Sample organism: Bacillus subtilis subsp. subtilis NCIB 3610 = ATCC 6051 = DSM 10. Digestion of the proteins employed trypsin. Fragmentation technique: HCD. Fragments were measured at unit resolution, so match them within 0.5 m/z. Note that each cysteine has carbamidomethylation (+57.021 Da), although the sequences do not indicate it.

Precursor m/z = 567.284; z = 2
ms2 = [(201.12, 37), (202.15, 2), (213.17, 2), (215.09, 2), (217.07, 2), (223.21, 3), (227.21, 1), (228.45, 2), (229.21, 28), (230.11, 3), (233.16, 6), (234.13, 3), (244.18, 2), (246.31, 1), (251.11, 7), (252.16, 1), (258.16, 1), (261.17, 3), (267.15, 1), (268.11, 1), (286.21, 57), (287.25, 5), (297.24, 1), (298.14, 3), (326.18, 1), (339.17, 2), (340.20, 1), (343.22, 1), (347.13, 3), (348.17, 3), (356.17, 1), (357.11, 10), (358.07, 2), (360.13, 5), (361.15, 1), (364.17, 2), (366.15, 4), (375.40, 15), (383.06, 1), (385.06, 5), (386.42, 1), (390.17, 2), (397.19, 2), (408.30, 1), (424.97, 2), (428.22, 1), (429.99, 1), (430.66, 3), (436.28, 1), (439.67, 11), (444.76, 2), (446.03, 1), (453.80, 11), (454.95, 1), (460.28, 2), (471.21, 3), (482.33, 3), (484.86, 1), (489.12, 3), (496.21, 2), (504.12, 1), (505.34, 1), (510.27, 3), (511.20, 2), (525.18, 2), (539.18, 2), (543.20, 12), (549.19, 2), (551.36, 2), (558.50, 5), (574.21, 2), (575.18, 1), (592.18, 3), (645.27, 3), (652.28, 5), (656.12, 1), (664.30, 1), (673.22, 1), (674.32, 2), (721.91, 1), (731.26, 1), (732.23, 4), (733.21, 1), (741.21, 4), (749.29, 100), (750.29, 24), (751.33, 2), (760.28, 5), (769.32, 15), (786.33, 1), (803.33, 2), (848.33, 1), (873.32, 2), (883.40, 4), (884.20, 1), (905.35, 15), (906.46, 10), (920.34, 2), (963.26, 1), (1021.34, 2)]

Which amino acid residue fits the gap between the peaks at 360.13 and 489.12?
Observed 128.99, residue mass 129.04, matched to glutamate (E).

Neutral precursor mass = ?
That works out to 1132.553 Da: (m/z − 1.00728) × 2.

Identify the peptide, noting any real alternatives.
  DIGVPYENAR - almost certain

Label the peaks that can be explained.
a2 = 201.12, b2 or y2-NH3 = 229.21, b3 = 286.21, a4 = 357.11, y3 = 360.13, y3 isotope = 361.15, y6++ = 375.40, b4 = 385.06, y4-H2O = 471.21, b5 = 482.33, y4 = 489.12, b6 = 645.27, y5 = 652.28, y6-NH3 = 732.23, y6-NH3 isotope = 733.21, y6 = 749.29, y6 isotope = 750.29, y8 = 905.35, y8 isotope = 906.46

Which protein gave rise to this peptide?
Sirohydrochlorin ferrochelatase (sirB, O34632), residues 119 to 128.

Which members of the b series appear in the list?
b3, b4, b5 and b6.

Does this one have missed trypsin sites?
None were missed.